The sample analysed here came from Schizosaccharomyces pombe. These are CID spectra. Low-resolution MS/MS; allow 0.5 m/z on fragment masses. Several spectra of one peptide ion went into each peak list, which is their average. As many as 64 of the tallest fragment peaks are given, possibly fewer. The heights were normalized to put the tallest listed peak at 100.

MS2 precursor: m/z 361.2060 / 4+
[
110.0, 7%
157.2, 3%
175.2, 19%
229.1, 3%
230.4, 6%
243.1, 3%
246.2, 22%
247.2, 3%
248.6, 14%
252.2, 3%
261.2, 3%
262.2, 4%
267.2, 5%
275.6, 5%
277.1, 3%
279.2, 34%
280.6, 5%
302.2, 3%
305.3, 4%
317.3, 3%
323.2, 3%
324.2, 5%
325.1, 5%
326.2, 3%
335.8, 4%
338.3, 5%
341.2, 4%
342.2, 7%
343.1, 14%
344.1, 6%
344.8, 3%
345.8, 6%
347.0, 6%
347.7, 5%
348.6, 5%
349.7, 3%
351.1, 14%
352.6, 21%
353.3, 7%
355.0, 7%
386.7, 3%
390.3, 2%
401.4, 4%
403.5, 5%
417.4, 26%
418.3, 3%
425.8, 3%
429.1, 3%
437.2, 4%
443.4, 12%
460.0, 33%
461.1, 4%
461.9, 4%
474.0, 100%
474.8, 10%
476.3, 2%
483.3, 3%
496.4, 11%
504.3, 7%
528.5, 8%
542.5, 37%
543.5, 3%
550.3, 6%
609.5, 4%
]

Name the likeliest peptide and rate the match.
RREDLYLHIAR
Est. probability: 0.99

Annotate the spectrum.
175.2 = y1+ | 246.2 = y2+ | 248.6 = y4++ | 279.2 = b4++ | 417.4 = b6++ | 443.4 = y7++ | 474.0 = b7++ | 496.4 = y4+ | 542.5 = b8++ | 609.5 = y5+

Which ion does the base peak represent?
m/z 474.0 is due to b7++, that is, the first 7 residues (RREDLYL), charge 2+.

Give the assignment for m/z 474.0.
The ion observed at m/z 474.0 is b7++. It represents the first 7 residues (RREDLYL), charge 2+.

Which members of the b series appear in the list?
b4, b6, b7 and b8.

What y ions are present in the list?
y1, y2, y4, y5 and y7.